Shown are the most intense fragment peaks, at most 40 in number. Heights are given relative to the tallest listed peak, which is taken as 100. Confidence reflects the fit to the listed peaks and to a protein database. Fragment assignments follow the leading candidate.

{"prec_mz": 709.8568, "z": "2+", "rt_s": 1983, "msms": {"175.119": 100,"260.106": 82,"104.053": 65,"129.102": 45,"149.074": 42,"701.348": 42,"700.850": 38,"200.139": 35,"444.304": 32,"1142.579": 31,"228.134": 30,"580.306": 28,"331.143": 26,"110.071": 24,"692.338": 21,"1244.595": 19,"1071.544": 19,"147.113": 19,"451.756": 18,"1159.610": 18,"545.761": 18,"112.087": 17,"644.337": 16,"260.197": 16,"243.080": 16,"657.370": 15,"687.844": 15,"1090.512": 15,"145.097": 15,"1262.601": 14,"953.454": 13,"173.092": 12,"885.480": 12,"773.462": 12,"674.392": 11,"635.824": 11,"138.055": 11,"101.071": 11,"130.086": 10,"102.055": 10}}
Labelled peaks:
175.119: y1
260.106: b2
104.053: Imm-M
701.348: parent-NH3 2+
700.850: parent-H2O 2+
444.304: y3
1142.579: y10-NH3
580.306: y10 2+
331.143: b3
1244.595: b11
1071.544: y9-NH3
451.756: y7 2+
1159.610: y10
112.087: Imm-R-NH3
644.337: y11 2+
243.080: b2-NH3
657.370: y5-NH3
885.480: y7-NH3
773.462: y6
674.392: y5
635.824: y11-NH3 2+
101.071: Imm-Q
102.055: Imm-E
Leading candidate: MQAGEEVTELRR
Probability: 99%
Modified residues: none; Calculated mass: 1417.6984 Da; Intensity explained: 65%; Backbone bonds with an ion: 8 of 11; Protein match: RNA-binding protein 26 (RBM26, Q5T8P6); Location: 825-836; Observed mass: 1417.699 Da; Stretches of unproven order: G4-E5, T8-E9, L10-R11

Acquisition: Sample: Homo sapiens. Sample details: method: strong cation exchange fractionation; extract: strong cation exchange peptide fraction; fraction: SCX fraction 5. Peptides were produced with trypsin as the protease. Spectra were acquired by HCD fragmentation.